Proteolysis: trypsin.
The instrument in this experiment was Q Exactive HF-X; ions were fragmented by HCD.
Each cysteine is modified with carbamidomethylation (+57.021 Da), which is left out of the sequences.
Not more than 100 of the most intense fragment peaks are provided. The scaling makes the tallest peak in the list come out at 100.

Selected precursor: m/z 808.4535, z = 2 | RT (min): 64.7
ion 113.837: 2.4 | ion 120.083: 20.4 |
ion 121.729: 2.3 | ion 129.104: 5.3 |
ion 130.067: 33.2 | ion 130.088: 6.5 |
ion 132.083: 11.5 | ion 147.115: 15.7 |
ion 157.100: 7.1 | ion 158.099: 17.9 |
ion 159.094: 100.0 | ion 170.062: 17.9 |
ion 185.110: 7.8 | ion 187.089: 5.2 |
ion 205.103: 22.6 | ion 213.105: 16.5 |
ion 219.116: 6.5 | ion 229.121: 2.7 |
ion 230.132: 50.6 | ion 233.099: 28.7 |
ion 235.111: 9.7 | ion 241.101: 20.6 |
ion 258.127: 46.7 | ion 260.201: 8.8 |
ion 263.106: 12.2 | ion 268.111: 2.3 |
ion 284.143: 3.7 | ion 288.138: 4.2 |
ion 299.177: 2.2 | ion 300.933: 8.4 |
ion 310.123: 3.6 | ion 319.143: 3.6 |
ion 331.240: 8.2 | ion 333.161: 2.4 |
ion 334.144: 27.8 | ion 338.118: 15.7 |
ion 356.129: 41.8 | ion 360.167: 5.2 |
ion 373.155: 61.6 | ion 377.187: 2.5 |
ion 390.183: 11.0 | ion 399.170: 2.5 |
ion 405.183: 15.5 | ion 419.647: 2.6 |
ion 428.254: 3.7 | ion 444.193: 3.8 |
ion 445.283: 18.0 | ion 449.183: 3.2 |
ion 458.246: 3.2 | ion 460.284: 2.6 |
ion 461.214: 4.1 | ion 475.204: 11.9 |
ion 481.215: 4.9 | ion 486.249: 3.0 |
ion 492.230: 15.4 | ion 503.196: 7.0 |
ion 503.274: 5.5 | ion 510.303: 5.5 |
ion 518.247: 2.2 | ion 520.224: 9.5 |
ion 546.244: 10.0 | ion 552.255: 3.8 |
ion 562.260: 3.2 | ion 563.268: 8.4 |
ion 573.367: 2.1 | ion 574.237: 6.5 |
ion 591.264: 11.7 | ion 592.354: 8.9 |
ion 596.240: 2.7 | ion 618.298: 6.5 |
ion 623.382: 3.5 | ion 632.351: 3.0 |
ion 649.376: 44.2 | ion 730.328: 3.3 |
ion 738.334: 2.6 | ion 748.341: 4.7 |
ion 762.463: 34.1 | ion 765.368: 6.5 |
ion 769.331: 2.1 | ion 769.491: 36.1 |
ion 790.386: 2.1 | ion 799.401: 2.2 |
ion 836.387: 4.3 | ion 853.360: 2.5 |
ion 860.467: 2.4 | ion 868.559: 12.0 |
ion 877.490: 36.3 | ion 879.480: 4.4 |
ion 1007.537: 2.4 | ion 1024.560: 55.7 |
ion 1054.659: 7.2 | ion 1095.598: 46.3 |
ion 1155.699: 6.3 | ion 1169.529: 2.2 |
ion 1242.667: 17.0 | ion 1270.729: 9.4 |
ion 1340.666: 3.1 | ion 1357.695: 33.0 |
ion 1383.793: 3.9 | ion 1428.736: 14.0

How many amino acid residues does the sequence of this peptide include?
14 amino acid residues.

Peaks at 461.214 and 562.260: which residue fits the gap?
The separation is 101.046, consistent with threonine (T) at residue mass 101.048.

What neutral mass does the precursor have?
In daltons, 1614.892, from (m/z − 1.00728) × 2.

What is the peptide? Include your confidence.
TMIDTWVPVIEAIK 99%

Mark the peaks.
129.104 (y1-H2O) | 130.088 (y1-NH3) | 147.115 (y1) | 159.094 (imm(W)) | 205.103 (a2) | 233.099 (b2) | 260.201 (y2) | 331.240 (y3) | 460.284 (y4) | 461.214 (b4) | 562.260 (b5) | 573.367 (y5) | 623.382 (internal PVIEAI) | 730.328 (b6-H2O) | 748.341 (b6) | 769.491 (y7) | 868.559 (y8) | 1054.659 (y9) | 1155.699 (y10) | 1270.729 (y11) | 1383.793 (y12)
Probably mixed in: WADFAFEVGFNAIK (2+, m/z 807.91): 258.127 (b2) | 373.155 (b3) | 445.283 (y4) | 520.224 (b4) | 591.264 (b5) | 592.354 (y5) | 649.376 (y6) | 738.334 (b6) | 877.490 (y8) | 1024.560 (y9) | 1095.598 (y10) | 1242.667 (y11) | 1357.695 (y12) | 1428.736 (y13)